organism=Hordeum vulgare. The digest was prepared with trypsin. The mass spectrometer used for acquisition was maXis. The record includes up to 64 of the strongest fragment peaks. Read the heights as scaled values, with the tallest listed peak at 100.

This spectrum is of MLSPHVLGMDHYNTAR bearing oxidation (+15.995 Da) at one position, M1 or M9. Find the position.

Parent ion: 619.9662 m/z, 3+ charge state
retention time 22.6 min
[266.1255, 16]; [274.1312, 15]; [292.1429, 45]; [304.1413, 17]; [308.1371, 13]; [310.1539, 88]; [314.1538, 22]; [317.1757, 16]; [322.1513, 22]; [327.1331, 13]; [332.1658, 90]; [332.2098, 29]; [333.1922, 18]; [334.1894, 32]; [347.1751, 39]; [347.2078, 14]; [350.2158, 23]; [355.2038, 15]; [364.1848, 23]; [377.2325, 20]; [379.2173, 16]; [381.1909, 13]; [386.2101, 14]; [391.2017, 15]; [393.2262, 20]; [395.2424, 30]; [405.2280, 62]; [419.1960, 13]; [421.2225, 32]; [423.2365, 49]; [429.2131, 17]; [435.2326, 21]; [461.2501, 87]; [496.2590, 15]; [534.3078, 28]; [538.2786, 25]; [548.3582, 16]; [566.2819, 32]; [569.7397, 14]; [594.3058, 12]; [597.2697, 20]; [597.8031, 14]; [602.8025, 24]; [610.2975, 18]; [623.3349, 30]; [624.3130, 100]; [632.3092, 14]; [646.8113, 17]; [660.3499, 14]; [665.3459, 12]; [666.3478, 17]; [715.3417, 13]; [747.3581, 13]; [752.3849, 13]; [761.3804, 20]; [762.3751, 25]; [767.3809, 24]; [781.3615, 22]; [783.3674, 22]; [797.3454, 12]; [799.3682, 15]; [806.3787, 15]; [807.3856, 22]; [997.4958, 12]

Checked against b5 at 566.2819, y10^2+ at 597.2697 and y14^2+ at 807.3856: M9 fits, no fit for M1. Localized to M9: MLSPHVLGM[+15.9949]DHYNTAR.

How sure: high, 99%
Fragment ions:
  347.2078 y3 +TAR
  461.2501 y4 +N
  624.3130 y5 +Y
  761.3804 y6 +H
  381.1909 y6^2+
  597.2697 y10^2+
  646.8113 y11^2+ +V
  715.3417 y12^2+ +H
  807.3856 y14^2+ +SP
  332.1658 b3 +MLS
  429.2131 b4 +P
  566.2819 b5 +H
  665.3459 b6 +V
  314.1538 b3-H2O
  304.1413 int(SPH-H2O)
  322.1513 int(SPH)
  334.1894 int(PHV)
  421.2225 int(SPHV)